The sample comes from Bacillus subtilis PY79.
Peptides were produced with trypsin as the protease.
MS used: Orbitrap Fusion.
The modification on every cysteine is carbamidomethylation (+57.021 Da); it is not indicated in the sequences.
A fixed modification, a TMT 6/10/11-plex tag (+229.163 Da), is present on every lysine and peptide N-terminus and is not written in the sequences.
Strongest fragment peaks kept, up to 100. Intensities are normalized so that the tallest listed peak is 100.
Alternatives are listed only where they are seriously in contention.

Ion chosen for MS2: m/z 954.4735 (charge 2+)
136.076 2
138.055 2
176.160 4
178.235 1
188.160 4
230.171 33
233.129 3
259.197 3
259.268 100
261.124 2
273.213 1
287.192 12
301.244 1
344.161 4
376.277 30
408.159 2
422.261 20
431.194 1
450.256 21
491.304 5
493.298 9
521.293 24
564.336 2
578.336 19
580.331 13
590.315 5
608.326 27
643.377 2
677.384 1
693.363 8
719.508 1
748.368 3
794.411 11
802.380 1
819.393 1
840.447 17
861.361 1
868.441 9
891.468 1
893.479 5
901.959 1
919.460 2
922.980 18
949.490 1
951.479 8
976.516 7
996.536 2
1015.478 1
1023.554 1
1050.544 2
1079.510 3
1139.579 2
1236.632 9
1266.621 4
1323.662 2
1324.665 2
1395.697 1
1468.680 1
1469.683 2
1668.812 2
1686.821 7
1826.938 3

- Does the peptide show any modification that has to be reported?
  Yes, the peptide has oxidation on M7.

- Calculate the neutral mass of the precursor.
  1906.932 Da, obtained as 2 × (m/z − 1.00728).

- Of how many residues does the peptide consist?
  13 residues in total.

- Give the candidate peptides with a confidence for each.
  GYASPYM[Oxidation]VTDSDK, 99%

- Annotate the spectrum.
  imm Y (136.076); cleaved tag (230.171); internal PY-CO (233.129); a1+ (259.197); internal PY (261.124); b1+ (287.192); y1+ (376.277); internal PYM[Oxidation] (408.159); a2+ (422.261); b2+ (450.256); y2+ (491.304); a3+ (493.298); b3+ (521.293); y3+ (578.336); a4+ (580.331); b4-H2O+ (590.315); b4+ (608.326); y4+ (693.363); y5+ (794.411); y12-H2O++ (802.380); a6+ (840.447); b6+ (868.441); y6+ (893.479); b7-CH4SO+ (951.479); y7-CH4SO+ (976.516); b7+ (1015.478); b8-CH4SO+ (1050.544); y8-CH4SO+ (1139.579); y9-CH4SO+ (1236.632); b10-CH4SO+ (1266.621); y10-CH4SO+ (1323.662); y10-CH4SO+ isotope (1324.665); b12-CH4SO+ (1468.680); b12-CH4SO+ isotope (1469.683)

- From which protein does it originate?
  Chaperonin GroEL (groEL, P28598), residues 196 to 208 (not unique: other genes encoding it, 1).

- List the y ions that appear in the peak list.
  y1, y2, y3, y4, y5 and y6.

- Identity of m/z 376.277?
  The signal at m/z 376.277 corresponds to y1+, namely the last residue (K), charge 1+.

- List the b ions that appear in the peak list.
  b1, b2, b3, b4, b6 and b7.